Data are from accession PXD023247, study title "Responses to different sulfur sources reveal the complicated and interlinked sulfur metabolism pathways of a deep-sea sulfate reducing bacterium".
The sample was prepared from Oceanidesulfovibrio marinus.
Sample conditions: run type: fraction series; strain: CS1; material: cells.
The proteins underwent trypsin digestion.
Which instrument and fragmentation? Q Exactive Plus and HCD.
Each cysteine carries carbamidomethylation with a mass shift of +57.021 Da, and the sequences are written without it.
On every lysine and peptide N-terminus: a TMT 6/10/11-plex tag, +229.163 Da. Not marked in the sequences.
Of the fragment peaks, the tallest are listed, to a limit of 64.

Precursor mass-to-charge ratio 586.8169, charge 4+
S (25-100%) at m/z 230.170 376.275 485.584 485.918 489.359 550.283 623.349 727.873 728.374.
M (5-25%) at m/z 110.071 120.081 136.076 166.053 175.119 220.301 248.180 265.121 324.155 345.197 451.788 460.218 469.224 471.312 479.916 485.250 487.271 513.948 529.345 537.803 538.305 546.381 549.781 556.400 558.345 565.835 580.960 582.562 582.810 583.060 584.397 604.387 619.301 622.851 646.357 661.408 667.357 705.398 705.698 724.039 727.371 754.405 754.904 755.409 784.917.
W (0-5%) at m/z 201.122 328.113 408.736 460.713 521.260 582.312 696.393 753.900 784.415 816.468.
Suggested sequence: not identified